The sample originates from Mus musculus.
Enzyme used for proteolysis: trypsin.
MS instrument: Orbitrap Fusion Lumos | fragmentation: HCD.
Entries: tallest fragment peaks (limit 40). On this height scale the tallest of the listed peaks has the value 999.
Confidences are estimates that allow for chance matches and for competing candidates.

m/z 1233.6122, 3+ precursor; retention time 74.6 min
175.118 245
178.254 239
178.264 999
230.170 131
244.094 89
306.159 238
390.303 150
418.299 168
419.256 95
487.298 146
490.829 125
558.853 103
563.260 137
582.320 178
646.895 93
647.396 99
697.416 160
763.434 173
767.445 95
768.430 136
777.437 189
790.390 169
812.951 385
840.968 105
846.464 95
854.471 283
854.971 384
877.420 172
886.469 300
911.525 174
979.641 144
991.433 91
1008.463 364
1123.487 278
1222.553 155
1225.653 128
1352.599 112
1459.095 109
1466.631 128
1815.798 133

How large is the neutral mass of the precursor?
3697.815 Da, found by subtracting 1.00728 from the m/z and multiplying the difference by 3.

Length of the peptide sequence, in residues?
A total of 26 residues.

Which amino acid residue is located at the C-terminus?
Arginine, symbol R.

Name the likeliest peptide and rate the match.
(+304.21)-LK(+304.21)EAQNTC(+57.02)AM(+15.99)LTTFNEVDMSNIQEMR
Certainty: 99%

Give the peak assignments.
175.12 is y1, 244.09 is int NE, 306.16 is y2, 390.30 is a1, 418.30 is b1, 563.26 is y4, 646.90 is b6^2+, 647.40 is b6^2+ iso1, 697.42 is b7^2+, 768.43 is b8-H2O^2+, 777.44 is b8^2+, 790.39 is y6, 812.95 is b9^2+, 877.42 is y7, 886.47 is b10^2+, 979.64 is b3, 991.43 is y8-NH3, 1008.46 is y8, 1123.49 is y9, 1222.55 is y10

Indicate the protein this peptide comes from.
Dihydrolipoyllysine-residue succinyltransferase component of 2-oxoglutarate dehydrogenase complex, mitochondrial (Dlst, Q9D2G2), residues 239 to 264.

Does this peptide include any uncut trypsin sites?
The enzyme failed to cut after K2, giving a count of 1.

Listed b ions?
b1, b3, b6, b7, b8, b9 and b10.

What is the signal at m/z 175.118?
mz=175.118; ion=y1; description=the last residue (R), charge 1+